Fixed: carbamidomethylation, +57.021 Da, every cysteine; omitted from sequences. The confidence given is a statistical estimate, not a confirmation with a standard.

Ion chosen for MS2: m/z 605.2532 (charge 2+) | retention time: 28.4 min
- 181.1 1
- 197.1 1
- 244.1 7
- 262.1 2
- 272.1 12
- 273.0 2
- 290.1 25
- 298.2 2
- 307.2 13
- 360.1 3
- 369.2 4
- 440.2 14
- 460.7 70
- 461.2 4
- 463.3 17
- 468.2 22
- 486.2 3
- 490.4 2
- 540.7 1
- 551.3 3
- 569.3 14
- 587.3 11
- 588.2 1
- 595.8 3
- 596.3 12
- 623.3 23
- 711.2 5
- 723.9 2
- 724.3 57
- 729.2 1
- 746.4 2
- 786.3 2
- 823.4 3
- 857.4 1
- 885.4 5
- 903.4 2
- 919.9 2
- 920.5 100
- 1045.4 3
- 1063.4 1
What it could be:
1. ECPVTCGVCK [0.99]
Modifications: only the fixed ones
Elemental formula: C47H80N14O17S3
Monoisotopic mass: 1208.4988 Da
Precursor mass error: -5.7 ppm
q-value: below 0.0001
Protein: ShKT domain-containing protein (AB1Y20_023137, A0AB34JDI6)
Location: 121-130
Species: Prymnesium parvum
Observed mass: 1208.492 Da
Residues the ladder does not order: E1-C2, G7-V8, C9-K10
Marked peaks: y2 307.2, y4 463.3, y5 623.3, y6 724.3, y7 823.4, y8 920.5, y8++ 460.7, b2 290.1, b4 486.2, b5 587.3, b2-H2O 272.1, b3-H2O 369.2, b4-H2O 468.2, b5-H2O 569.3, b7-H2O 786.3, b8-H2O 885.4, b9-H2O 1045.4, a2 262.1, p-H2O++ 596.3, b5 isotope 588.2

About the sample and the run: Sampled organism(s): Prymnesium parvum. The sample: strain: 12B1; material: lyophilized cell pellet; extract: tryptic peptides (urea/SDS lysate). Proteolysis was carried out with trypsin. Fragmentation was carried out by CID, with Orbitrap Fusion as the instrument. Expect fragment mass errors of up to 0.5 m/z.